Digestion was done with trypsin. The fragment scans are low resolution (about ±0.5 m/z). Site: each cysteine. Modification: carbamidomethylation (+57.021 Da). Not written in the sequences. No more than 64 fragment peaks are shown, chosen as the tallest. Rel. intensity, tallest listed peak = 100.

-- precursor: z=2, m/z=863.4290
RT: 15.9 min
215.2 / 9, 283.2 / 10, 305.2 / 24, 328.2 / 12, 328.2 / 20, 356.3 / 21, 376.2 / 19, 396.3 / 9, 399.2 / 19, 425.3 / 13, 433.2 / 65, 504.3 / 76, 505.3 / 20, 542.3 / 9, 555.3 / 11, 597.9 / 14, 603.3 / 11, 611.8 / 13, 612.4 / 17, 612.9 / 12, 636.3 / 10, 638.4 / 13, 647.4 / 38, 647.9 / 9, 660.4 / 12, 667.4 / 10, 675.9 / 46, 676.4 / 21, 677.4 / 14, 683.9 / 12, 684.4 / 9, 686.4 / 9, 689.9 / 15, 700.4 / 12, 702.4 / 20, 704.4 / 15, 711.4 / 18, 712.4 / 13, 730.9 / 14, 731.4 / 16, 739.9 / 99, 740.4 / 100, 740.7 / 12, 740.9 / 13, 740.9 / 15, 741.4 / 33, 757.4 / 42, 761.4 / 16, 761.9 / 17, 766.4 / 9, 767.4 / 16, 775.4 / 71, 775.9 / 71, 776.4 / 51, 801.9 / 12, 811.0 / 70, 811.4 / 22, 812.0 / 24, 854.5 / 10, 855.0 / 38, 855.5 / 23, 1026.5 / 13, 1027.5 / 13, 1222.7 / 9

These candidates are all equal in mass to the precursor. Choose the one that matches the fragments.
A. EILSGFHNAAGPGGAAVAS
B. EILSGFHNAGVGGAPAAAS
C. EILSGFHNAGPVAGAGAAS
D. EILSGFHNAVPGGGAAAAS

EILSGFHNAGPVAGAGAAS, candidate C. Totals of matched b and y ions: 8 for A, 9 for B, 17 for C and 10 for D.

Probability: 99%
Peak labels:
215.2 → a2
305.2 → y4
328.2 → a3
356.3 → b3
376.2 → y5
425.3 → b4-H2O
433.2 → y6
504.3 → y7
505.3 → y7 isotope
603.3 → y8
647.4 → b6
675.9 → b14++
700.4 → y9
739.9 → b16++
757.4 → y10
766.4 → b7-H2O
775.4 → b17++
811.0 → b18++
854.5 → precursor-H2O++
1026.5 → b10
1222.7 → b12